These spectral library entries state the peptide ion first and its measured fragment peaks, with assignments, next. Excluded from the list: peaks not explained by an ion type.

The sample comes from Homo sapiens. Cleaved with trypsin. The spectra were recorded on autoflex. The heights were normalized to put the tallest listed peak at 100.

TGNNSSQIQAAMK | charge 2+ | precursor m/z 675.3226
273.120 41 b3
420.230 96 y4
596.286 43 y11^2
596.787 52 y11^2 iso1
666.810 51 precursor-NH3^2
671.258 45 b7-H2O
785.333 54 b8-NH3
789.417 100 y7
858.455 58 y8-H2O
963.488 52 y9
1077.525 44 y10
1203.531 44 b12
Match confidence: confident

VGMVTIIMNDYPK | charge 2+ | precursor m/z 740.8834
260.142 8 a3
279.099 7 DY internal
361.114 10 MND internal
387.202 8 b4
407.230 16 y3
445.250 7 MVTI internal
470.241 15 b5-H2O
488.252 8 b5
497.253 7 y8^2
522.262 12 y4
583.323 33 b6-H2O
636.291 26 y5
767.337 87 y6
880.422 92 y7
993.509 52 y8
1094.557 100 y9
1193.620 19 y10
Match confidence: confident

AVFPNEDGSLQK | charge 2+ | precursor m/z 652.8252
318.176 5 b3
341.143 6 PNE internal
475.288 2 y4
485.725 4 y9-NH3^2
494.238 71 y9^2
532.310 14 y5
559.253 3 y10-NH3^2
567.772 53 y10^2
600.224 7 PNEDGS internal
630.305 2 y6-NH3
644.310 3 precursor-NH3^2
647.336 16 y6
776.383 11 y7
873.392 4 y8-NH3
890.420 36 y8
969.450 2 y9-H2O
970.441 9 y9-NH3
987.471 100 y9
1134.538 24 y10
Match confidence: confident